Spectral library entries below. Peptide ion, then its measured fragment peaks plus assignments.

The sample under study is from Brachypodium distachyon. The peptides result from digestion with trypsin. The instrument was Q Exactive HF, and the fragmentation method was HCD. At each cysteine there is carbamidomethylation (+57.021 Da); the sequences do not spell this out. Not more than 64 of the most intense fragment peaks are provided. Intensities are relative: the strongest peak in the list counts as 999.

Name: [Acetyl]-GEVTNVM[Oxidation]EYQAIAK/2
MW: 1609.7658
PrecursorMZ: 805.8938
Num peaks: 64
120.0815 92
129.1023 565 y1-H2O
130.0500 234
130.0862 225 y1-NH3
136.0755 262 immonium Y
147.1129 423 y1
173.1282 89
175.1192 116
183.1126 120
200.1029 68 int. QA
200.1402 124 y2-H2O
201.1236 320 y2-NH3
211.1446 79
216.0979 213 int. TN
218.1501 654 y2
227.1018 69
228.1344 138
229.0820 999 b2
244.1651 71
254.1502 86
282.1452 118
297.1558 70 int. VTN-H2O
300.1545 502 a3
302.6243 196
302.6690 363
310.1396 72 b3-H2O
312.1562 142
315.1299 106
315.1674 109 int. VTN
328.1501 785 b3
331.2336 150 y3
376.1565 82
393.1779 77
402.2708 372 y4
411.1865 473 b4-H2O
429.1967 418 b4
478.2683 76
525.2308 151 b5-H2O
530.3312 194 y5
543.2399 71 b5
639.2424 91
642.3107 295 b6
682.3320 63
690.3355 64
693.3912 232 y6
722.7452 104
822.4326 183 y7
905.4750 201 y8-CH4SO
969.4684 306 y8
1004.5384 106 y9-CH4SO
1005.5146 157
1006.4913 60
1023.4771 60
1065.5011 81
1068.5188 89
1069.5347 98
1118.5690 97
1182.5715 94 y10
1183.5778 104 y10 iso1
1216.5547 58
1219.6230 146 y11-CH4SO
1266.5983 102 y11-NH3
1283.6250 145 y11
1285.6228 77
Reliability: 0.99

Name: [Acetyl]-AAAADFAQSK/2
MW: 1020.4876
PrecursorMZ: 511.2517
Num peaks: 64
110.0718 74
114.0555 42 b1
115.0869 131
119.0494 32
120.0812 109 immonium F
129.1024 170 y1-H2O
130.0862 37 y1-NH3
136.0758 583
143.0815 157
147.1129 72 y1
157.0972 30 a2
157.1335 23
169.0975 36
175.1190 89
185.0921 707 b2
185.1286 31
185.1649 25
192.1016 31
193.0966 33
202.0867 31
203.1207 52
214.1182 24 int. AAA
215.1136 21
215.3489 45
215.3755 36
216.0977 23
216.1349 23 y2-H2O
219.1128 75
228.1343 73 a3
230.0815 75
232.1403 259
234.1449 117 y2
235.1063 33
237.1233 999
239.1134 70
244.1647 39
247.1077 133
256.1292 323 b3
258.1078 40 int. AAD
260.1389 29
263.1036 38
265.1180 125
302.6677 21
327.1663 48 b4
329.1447 39 int. AAAD
330.1419 33
334.1397 78 int. ADF
344.1930 38 y3-H2O
345.1754 54 y3-NH3
347.1717 26 int. FAQ
352.1967 21
362.2029 65 y3
405.1773 44 int. AADF
410.1711 109
433.2400 112 y4
442.1938 24 b5
476.2127 24
580.3099 143 y5
595.3210 23
668.4448 46
695.3361 200 y6
733.3625 42
766.3723 245 y7
837.4130 104 y8
Reliability: 0.99